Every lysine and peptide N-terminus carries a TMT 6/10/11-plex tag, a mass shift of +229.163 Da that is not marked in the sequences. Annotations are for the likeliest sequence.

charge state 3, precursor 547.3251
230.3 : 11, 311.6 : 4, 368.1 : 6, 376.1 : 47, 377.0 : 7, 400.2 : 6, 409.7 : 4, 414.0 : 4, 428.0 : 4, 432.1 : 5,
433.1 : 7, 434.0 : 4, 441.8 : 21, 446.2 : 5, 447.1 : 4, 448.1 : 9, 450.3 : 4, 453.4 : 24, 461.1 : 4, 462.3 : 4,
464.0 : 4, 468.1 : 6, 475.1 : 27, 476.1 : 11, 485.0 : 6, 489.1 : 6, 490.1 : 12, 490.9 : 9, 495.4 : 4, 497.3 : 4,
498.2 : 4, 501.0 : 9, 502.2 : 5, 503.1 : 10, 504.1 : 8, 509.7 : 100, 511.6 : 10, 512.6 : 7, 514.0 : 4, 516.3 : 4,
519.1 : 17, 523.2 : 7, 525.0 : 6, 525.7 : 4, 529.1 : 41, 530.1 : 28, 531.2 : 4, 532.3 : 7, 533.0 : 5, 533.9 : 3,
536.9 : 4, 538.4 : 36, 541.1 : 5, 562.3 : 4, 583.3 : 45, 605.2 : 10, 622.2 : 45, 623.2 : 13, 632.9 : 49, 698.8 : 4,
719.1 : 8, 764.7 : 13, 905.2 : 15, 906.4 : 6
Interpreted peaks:
y1 376.1
y2 475.1
y3 622.2
y4²⁺ 368.1
b4 719.1
b5 905.2
b5²⁺ 453.4
b6²⁺ 509.7
b7²⁺ 583.3
b8²⁺ 632.9
y3-NH3 605.2
a2 464.0
y2 isotope 476.1
y3 isotope 623.2
b5 isotope 906.4
Leading candidate: FDVQWIFVK (confidence 99%)
Mods: only the fixed ones; Chemical formula: C76[13C]8H124N14[15N]2O17; Precursor error: -0.3 ppm; Share of listed intensity explained: 51%; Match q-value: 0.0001; From protein: YTH domain-containing family protein 1 (YTHDF1, Q9BYJ9); Protein's organism: Homo sapiens; Order taken from the database: F1-Q4

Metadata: The sample derives from Homo sapiens. Sample conditions: strain: WM3918; material: melanoma cells; genotype: CRKL overexpression; extract: anti-V5 immunoprecipitation; multiplexed groups: V5-tagged CRKL bait (6 replicates) and untagged CRKL control (5 replicates). Enzyme used for proteolysis: trypsin. The measurements used Orbitrap Fusion Lumos as the mass spectrometer and CID for fragmentation. MS2 resolution: low (0.5 m/z tolerance).